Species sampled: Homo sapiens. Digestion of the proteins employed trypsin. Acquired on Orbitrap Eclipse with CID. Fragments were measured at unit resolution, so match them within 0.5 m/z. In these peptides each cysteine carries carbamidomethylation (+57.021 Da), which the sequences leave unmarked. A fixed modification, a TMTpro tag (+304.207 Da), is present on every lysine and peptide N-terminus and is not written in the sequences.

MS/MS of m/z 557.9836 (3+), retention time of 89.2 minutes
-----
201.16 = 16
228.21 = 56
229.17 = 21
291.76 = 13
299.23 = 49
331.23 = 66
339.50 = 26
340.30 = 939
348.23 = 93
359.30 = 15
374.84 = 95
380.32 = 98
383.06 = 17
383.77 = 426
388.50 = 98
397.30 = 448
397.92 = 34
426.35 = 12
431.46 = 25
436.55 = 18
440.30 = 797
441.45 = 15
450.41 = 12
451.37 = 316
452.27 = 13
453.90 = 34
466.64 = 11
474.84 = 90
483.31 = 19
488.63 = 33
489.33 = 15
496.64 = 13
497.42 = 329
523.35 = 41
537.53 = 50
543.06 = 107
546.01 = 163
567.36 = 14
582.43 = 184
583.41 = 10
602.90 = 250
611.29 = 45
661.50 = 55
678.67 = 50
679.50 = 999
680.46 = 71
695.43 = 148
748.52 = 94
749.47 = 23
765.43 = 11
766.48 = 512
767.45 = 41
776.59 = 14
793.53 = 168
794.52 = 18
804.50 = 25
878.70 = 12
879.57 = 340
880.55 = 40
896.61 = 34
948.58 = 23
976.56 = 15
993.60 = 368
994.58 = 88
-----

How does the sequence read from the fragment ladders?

With a charge of 3+, the precursor at m/z 557.9836 amounts to 1670.929 Da as a neutral molecule.

Here is the y series, read from the C-terminus and starting from water plus a proton (19.018):
y1 451.37: +432.35 = K(+304.21)
y2 582.43: +131.06 = M
y3 679.50: +97.07 = P
y4 793.53: +114.03 = N
Difference between MH+ and the last y ion: 878.41 = an unresolved gap

b ions, from the N-terminus, starting at a proton (1.007):
b ion 695.43: +694.42 = an unresolved gap
b ion 766.48: +71.05 = A
b ion 879.57: +113.09 = L/I
b ion 993.60: +114.03 = N
MH+ - H2O - last b ion: 660.33 = an unresolved gap

So far the sequence reads (694.42 Da)ALNPMK, with masses in place of the unread parts. L is written for L/I.

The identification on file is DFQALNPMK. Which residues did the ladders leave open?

[+304.2071]-DFQ weighs 694.361, for the gap of 694.42.
Total: 1670.931 Da calculated, 1670.929 Da from the precursor.

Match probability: 99%
Matched peaks:
679.50 → y3
340.30 → y3 2+
440.30 → b5 2+
766.48 → b4
397.30 → y4 2+
383.77 → b4 2+
993.60 → b6
879.57 → b5
497.42 → b6 2+
451.37 → y1
582.43 → y2
793.53 → y4
546.01 → b7 2+
695.43 → b3
374.84 → b4-H2O 2+
748.52 → b4-H2O
348.23 → b3 2+
994.58 → b6 iso1
680.46 → y3 iso1
661.50 → y3-H2O
611.29 → b8 2+
767.45 → b4 iso1
880.55 → b5 iso1
453.90 → y5 2+
431.46 → b5-H2O 2+
794.52 → y4 iso1
452.27 → y1 iso1
583.41 → y2 iso1